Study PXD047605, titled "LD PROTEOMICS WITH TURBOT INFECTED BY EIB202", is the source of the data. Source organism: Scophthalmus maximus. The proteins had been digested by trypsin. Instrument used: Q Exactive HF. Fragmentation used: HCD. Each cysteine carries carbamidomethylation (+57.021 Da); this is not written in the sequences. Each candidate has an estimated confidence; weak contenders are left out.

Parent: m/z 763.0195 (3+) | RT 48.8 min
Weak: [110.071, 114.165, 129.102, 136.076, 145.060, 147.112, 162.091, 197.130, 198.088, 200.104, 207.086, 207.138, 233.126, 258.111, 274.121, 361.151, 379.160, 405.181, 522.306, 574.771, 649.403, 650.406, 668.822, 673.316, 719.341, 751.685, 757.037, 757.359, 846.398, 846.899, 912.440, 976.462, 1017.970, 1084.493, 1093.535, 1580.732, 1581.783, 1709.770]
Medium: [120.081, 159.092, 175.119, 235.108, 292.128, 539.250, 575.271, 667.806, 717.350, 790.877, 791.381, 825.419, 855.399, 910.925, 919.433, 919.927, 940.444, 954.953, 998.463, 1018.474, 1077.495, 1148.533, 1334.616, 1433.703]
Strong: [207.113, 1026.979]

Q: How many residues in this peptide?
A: A total of 20 residues.

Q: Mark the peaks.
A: 110.071 [imm(H)], 120.081 [imm(F)], 136.076 [imm(Y)], 145.060 [internal GS], 159.092 [imm(W)], 175.119 [y1], 200.104 [internal AQ], 207.113 [a2], 235.108 [b2], 258.111 [internal QE], 274.121 [b3-H2O], 292.128 [b3], 361.151 [b4-H2O], 379.160 [b4], 522.306 [y4], 539.250 [y9²⁺], 574.771 [y10²⁺], 575.271 [y10²⁺ iso1], 667.806 [y11²⁺], 717.350 [y12²⁺], 790.877 [y13²⁺], 791.381 [y13²⁺ iso1], 825.419 [y7], 846.398 [y14-H2O²⁺], 846.899 [y14-NH3²⁺], 855.399 [y14²⁺], 910.925 [y15-NH3²⁺], 919.433 [y15²⁺], 919.927 [y15²⁺ iso1], 940.444 [y8], 954.953 [y16²⁺], 998.463 [y17²⁺], 1017.970 [y18-H2O²⁺], 1018.474 [y18-NH3²⁺], 1026.979 [y18²⁺], 1077.495 [y9], 1148.533 [y10], 1334.616 [y11], 1433.703 [y12], 1580.732 [y13], 1709.770 [y14]

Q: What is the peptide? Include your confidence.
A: SFGSAQEFVWAHDSSEYAIR - high

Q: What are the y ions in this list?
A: y1, y4, y7, y8, y9, y10, y11, y12, y13, y14, y15, y16, y17 and y18.

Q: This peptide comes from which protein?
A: Coatomer subunit beta' (F2P81_000733, A0A6A4TTX6), residues 505 to 524; it is shared, with other genes numbering 2.

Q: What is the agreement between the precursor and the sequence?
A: Using the theoretical m/z of 763.0187, one obtains an error of +1.1 ppm.